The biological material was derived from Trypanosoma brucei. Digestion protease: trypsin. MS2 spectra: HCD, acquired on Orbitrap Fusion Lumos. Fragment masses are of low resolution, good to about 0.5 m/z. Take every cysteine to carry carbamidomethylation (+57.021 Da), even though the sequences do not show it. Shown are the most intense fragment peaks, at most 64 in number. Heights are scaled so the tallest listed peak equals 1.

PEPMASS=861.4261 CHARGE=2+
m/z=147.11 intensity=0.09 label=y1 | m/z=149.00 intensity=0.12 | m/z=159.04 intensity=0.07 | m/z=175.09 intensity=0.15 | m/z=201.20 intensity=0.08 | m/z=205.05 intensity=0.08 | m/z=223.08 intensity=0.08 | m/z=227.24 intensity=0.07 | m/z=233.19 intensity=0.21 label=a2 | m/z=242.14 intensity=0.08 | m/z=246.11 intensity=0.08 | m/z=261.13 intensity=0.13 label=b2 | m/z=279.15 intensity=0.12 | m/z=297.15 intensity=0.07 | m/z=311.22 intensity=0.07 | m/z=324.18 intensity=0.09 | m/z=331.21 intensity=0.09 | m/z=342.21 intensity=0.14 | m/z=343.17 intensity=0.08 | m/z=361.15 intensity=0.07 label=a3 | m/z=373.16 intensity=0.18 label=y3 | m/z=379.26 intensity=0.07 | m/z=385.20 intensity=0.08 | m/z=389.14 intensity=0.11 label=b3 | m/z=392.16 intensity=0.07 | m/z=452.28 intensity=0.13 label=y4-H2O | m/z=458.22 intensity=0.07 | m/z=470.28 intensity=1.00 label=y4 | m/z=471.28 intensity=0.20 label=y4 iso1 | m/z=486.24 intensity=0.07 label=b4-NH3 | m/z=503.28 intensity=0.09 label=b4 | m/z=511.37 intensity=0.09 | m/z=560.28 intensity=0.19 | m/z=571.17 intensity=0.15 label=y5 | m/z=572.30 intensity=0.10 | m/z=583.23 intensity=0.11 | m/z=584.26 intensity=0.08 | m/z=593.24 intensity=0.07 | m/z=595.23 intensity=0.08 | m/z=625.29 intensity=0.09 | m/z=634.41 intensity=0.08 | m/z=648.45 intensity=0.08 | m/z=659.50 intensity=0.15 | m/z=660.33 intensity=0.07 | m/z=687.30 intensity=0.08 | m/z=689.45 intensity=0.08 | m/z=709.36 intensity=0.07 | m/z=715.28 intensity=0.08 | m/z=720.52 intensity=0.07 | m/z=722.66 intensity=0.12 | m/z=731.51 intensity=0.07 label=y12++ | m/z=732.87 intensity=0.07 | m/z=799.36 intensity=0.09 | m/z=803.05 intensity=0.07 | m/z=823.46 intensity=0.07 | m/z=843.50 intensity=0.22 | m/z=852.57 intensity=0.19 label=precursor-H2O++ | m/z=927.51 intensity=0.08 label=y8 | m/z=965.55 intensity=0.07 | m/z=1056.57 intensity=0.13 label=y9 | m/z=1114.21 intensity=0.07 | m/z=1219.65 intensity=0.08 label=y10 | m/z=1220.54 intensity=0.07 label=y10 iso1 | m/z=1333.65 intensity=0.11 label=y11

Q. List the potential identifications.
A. FLQNYEENLTPPEK
Confidence: almost certain, 99%

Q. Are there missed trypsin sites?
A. No, none.

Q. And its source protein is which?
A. Transmembrane protein (Tb11.01.8500, Q381B1), residues 43 to 56.

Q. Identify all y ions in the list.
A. y1, y3, y4, y5, y8, y9, y10, y11 and y12.